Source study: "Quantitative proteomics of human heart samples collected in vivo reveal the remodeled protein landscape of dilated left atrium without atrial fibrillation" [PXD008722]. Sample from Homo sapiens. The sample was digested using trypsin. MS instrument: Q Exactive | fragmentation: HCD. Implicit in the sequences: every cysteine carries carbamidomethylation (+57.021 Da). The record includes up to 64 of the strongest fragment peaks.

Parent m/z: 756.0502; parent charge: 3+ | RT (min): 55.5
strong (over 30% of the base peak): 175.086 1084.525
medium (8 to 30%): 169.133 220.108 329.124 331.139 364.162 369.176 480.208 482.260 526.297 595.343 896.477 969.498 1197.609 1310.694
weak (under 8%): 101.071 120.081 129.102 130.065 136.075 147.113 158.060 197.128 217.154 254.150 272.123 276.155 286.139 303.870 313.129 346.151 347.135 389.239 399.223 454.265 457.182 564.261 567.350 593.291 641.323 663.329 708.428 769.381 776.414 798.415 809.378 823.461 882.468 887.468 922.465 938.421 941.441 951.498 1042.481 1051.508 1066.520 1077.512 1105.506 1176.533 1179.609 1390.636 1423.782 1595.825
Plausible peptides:
1) GSW[+15.9949]QPVGDLLIDSLQDHLEK (confidence 0.70)
Precursor neutral mass: 2265.129 Da
Peak labels:
- imm(Q), 101.07
- y1-H2O, 129.10
- y1, 147.11
- internal PV-CO, 169.13
- internal PV, 197.13
- internal PVG, 254.15
- internal VGD, 272.12
- y2, 276.16
- internal GDL, 286.14
- b3-H2O, 329.12
- internal W[+15.9949]Q, 331.14
- b3, 347.14
- internal PVGD, 369.18
- y3, 389.24
- internal GDLL, 399.22
- b4-H2O, 457.18
- internal PVGDL, 482.26
- y4, 526.30
- internal PVGDLL, 595.34
- y5, 641.32
- y6, 769.38
- y14(2+), 798.42
- y7, 882.47
- y16-H2O(2+), 887.47
- y16(2+), 896.48
- y8, 969.50
- y9-H2O, 1066.52
- y9, 1084.53
- y10-H2O, 1179.61
- y10, 1197.61
- y11, 1310.69
- y12, 1423.78
- y14, 1595.83